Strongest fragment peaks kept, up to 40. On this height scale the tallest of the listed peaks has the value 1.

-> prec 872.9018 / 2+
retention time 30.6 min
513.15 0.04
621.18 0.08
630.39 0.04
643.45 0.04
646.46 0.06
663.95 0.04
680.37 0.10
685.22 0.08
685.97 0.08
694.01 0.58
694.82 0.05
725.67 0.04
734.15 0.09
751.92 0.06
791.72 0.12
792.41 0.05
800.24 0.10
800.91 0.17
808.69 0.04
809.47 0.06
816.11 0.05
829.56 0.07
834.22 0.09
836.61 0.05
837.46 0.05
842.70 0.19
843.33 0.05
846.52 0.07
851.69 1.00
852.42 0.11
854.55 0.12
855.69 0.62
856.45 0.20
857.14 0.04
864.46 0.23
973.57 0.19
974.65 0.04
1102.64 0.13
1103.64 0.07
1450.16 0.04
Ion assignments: 513.15 is b5-NH3+ | 643.45 is b6+ | 680.37 is y6+ | 694.01 is y12++ | 800.24 is b14++ | 816.11 is y14++ | 836.61 is y7+ | 973.57 is y8+ | 974.65 is y8+ isotope | 1102.64 is y9+ | 1103.64 is y9+ isotope
Match: (carb)-AEDNGIEHRGQFSNK - 65%
Observed mass: 1743.789 Da

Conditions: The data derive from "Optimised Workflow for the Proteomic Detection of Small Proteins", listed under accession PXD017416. Sample from Bacillus subtilis subsp. subtilis str. 168. Conditions of this sample: strain: 168 trp+; material: cells; extract: Lys-C digest; method: LTQ Orbitrap Elite, CID. Ions fragmented via CID. Fragment masses are of low resolution, good to about 0.5 m/z.